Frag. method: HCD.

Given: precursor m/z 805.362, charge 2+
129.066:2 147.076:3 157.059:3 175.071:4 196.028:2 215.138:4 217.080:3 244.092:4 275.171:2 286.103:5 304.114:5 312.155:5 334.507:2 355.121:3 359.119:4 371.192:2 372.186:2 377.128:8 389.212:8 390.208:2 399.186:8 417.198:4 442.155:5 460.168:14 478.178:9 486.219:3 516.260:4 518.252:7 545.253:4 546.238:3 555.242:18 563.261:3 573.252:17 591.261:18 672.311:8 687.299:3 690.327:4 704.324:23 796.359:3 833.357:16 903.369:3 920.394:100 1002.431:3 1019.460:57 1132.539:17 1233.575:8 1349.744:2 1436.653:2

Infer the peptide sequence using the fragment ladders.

The precursor m/z of 805.362 at charge 2+ translates to a neutral mass of 1608.709 Da.

Reading the y ions from the C-terminus, with water plus a proton (19.018) as the start:
y2 275.171: +256.153 = perhaps K + Q (order unknown)
y3 389.212: +114.041 = N
y4 518.252: +129.040 = E
y 704.324: +186.072 = perhaps W, or A + D, or E + G (order unknown)
y 833.357: +129.033 = E
y 920.394: +87.037 = S
y 1019.460: +99.066 = V
y 1132.539: +113.079 = L/I
y 1233.575: +101.036 = T
Step from the final y ion to the whole peptide (MH+): 376.14 = a stretch that the mass alone does not identify

Reading the b ions from the N-terminus, with a proton (1.007) as the start:
b2 175.071: +174.064 = a gap consistent with S + S
b4 377.128: +202.057 = perhaps D + S (order unknown)
b5 478.178: +101.050 = T
b6 591.261: +113.083 = L/I
b7 690.327: +99.066 = V

What the steps support is <174.064><202.057>TLVSE<186.072>EN<256.153>; they leave the rest open. L stands for leucine or isoleucine, which have the same mass.

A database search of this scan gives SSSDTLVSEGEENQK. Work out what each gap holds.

- SS: calculated 174.064, observed 174.064
- SD: calculated 202.059, observed 202.057
- GE: calculated 186.064, observed 186.072
- QK: calculated 256.154, observed 256.153
Total: 1608.711 Da calculated, 1608.709 Da from the precursor.

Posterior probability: 99%
Labelled peaks:
275.171,y(2) +QK
389.212,y(3) +N
518.252,y(4) +E
704.324,y(6) +GE
833.357,y(7) +E
920.394,y(8) +S
1019.460,y(9) +V
1132.539,y(10) +L
1233.575,y(11) +T
175.071,b(2) +SS
377.128,b(4) +SD
478.178,b(5) +T
591.261,b(6) +L
690.327,b(7) +V
372.186,y(3)-NH3
687.299,y(6)-NH3
903.369,y(8)-NH3
1002.431,y(9)-NH3
157.059,b(2)-H2O
244.092,b(3)-H2O
359.119,b(4)-H2O
460.168,b(5)-H2O
573.252,b(6)-H2O
672.311,b(7)-H2O
147.076,a(2)
563.261,a(6)
796.359,parent-H2O^2+
215.138,internal TL
217.080,internal DT
286.103,internal SDT-H2O
304.114,internal SDT
417.198,internal SDTL